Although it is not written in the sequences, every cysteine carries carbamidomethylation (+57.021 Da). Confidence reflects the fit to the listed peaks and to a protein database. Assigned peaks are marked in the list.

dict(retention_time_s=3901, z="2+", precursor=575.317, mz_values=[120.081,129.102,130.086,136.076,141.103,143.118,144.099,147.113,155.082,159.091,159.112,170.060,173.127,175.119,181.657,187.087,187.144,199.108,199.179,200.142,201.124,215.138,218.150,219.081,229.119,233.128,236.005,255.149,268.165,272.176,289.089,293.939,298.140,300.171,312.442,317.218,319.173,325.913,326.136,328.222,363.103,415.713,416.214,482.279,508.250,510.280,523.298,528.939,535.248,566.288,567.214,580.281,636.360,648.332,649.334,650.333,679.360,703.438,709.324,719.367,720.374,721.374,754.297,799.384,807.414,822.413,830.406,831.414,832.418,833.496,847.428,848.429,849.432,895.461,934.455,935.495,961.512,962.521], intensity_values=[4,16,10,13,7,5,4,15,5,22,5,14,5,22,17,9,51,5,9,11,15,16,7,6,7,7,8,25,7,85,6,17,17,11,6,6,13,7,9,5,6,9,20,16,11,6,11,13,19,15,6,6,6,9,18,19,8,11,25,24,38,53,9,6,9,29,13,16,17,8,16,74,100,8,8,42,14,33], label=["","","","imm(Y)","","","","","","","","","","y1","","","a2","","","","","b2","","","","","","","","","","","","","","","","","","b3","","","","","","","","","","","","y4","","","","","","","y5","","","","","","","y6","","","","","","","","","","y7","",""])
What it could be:
1. TILLEQNYR [almost certain]
PTMs: none
Share of listed intensity explained: 16%
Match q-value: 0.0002
Protein: ATP-dependent DNA helicase UvrD1 (uvrD1, P9WMQ1)
Residues: 301-309
Species: Mycobacterium tuberculosis
Stretches of unproven order: T1-I2, Q6-Y8
Further peaks fit a co-eluting peptide: WIQALSEGSR (2+, m/z 573.80): b2 300.171, y3 319.173, y5 535.248, y6 648.332, y7 719.367, y8 847.428

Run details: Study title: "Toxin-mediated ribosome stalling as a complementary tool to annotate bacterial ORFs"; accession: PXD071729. organism=Mycobacterium tuberculosis H37Rv. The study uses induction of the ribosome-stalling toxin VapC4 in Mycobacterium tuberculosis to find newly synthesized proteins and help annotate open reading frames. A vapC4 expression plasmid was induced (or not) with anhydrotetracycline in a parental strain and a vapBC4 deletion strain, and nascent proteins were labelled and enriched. The proteins had been digested by trypsin. MS used: Orbitrap Eclipse.